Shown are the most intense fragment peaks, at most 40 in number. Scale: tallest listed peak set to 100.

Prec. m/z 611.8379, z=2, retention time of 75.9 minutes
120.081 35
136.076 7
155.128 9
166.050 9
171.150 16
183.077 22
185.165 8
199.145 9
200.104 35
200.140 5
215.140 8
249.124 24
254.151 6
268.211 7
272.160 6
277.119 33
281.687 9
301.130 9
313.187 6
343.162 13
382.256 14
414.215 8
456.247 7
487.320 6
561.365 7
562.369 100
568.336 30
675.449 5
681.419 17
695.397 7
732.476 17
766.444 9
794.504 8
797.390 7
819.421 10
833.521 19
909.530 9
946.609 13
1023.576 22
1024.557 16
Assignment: AQNDLIWNIK[+8.0142]
Confidence in the match: almost certain
Order taken from the database: A1-Q2
Peaks accounted for:
155.128  y1 +K[+8.0142]
268.211  y2 +I
382.256  y3 +N
568.336  y4 +W
681.419  y5 +I
794.504  y6 +L
909.530  y7 +D
1023.576  y8 +N
200.104  b2 +AQ
183.077  b2-NH3
343.162  internal-NDL
414.215  internal-IWN
456.247  internal-NDLI

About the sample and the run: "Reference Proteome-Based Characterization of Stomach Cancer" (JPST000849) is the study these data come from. The analysed material came from Homo sapiens. Sample conditions: strain: SNU-16; material: cells; health: stomach cancer; fraction: fraction 6. The protein sample was treated with trypsin for digestion. The measurements used Q Exactive as the mass spectrometer and HCD for fragmentation.